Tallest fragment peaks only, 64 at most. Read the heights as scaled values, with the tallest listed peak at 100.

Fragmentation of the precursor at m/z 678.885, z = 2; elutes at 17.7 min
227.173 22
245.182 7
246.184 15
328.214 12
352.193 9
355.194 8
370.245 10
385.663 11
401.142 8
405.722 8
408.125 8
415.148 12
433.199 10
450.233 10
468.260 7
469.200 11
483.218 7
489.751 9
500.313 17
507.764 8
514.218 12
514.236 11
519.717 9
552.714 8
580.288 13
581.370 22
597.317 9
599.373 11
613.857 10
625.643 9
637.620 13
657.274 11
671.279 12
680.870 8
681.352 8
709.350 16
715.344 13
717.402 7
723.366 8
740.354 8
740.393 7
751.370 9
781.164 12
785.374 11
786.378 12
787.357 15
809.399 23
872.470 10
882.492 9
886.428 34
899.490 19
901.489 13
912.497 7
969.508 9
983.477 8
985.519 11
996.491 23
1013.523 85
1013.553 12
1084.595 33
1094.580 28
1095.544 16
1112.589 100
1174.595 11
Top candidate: ILTATVDNANVLL [0.99]
Theoretical neutral mass: 1355.7660 Da; Share of listed intensity explained: 42%; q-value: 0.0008; Species: Homo sapiens; Measured neutral mass: 1355.755 Da; Termini: one end was not made by the enzyme; Residues the ladder does not order: T3-T5, D7-A9
Annotated peaks: 245.18 = y2, 227.17 = b2, 500.31 = b5, 599.37 = b6, 899.49 = b9, 1013.52 = b10, 1112.59 = b11, 740.39 = y7-H2O, 581.37 = b6-H2O, 996.49 = b10-NH3, 1094.58 = b11-H2O, 1095.54 = b11-NH3, 985.52 = a10, 1084.60 = a11

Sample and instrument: Sample from Homo sapiens. Digestion protease: trypsin. Data were collected with CID fragmentation on timsTOF Pro.